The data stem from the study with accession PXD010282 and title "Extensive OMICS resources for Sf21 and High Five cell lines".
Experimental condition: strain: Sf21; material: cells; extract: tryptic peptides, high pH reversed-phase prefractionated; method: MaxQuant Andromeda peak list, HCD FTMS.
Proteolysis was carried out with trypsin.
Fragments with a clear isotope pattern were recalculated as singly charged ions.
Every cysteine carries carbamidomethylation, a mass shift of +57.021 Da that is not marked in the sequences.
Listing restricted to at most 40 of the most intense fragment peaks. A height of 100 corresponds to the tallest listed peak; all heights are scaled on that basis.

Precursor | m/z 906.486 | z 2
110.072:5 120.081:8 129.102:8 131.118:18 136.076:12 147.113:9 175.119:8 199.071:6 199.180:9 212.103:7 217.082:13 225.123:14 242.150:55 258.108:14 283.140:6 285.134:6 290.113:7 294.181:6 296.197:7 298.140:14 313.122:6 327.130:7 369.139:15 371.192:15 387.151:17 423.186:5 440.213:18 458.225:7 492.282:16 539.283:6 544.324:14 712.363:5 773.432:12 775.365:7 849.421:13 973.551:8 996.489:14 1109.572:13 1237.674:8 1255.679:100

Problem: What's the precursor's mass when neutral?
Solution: (m/z − 1.00728) × 2 = 1810.957 Da.

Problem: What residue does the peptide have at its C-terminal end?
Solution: Lysine (K)

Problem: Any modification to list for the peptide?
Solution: No.

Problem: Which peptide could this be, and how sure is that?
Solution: LQESVPNASITQHFLK
Probability: 98%
Other contenders: none in contention

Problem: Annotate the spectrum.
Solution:
110.072  imm(H)
120.081  imm(F)
129.102  y1-H2O
147.113  y1
199.071  internal ES-H2O
212.103  internal PN
217.082  internal ES
225.123  b2-NH3
242.150  b2
258.108  internal QE
283.140  internal PNA
285.134  internal HF
371.192  b3
440.213  b4-H2O
458.225  b4
539.283  b5-H2O
544.324  y4
773.432  y6
973.551  y8
1237.674  y11-H2O
1255.679  y11